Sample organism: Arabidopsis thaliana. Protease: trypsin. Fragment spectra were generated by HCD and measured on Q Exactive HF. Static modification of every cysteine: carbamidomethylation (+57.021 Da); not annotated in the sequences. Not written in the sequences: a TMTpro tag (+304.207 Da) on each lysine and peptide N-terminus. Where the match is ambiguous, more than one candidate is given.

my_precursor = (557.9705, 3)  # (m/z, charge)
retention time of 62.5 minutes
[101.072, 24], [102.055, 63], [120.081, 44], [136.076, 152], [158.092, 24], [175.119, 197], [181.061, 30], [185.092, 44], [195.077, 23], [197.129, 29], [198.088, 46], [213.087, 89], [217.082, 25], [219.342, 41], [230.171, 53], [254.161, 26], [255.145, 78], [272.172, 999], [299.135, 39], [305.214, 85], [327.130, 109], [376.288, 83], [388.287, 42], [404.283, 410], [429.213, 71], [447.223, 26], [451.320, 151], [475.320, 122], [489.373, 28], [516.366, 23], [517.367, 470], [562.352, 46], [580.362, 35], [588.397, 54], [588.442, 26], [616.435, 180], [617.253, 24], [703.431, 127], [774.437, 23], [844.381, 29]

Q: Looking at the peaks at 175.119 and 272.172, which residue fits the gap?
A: gap=97.053; residue=proline (P); residue mass=97.053

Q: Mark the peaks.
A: 175.119 [y1] | 272.172 [y2] | 617.253 [y5] | 844.381 [y7] | 404.283 [b1] | 517.367 [b2] | 616.435 [b3] | 158.092 [y1-NH3] | 254.161 [y2-H2O] | 255.145 [y2-NH3] | 376.288 [a1] | 489.373 [a2] | 588.442 [a3] | 185.092 [internal PD-CO] | 197.129 [internal VP] | 213.087 [internal PD] | 327.130 [internal PDN] | 305.214 [whole tag]

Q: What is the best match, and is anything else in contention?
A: VLVPDNLDDDPR [fairly confident, 90%]

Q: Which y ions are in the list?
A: y1, y2, y5 and y7.

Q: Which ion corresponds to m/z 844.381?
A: The m/z 844.381 peak is y7, meaning the last 7 residues (NLDDDPR), charge 1+.

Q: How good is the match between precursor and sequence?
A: The calculated m/z comes out at 557.9673, for an error of +5.8 ppm.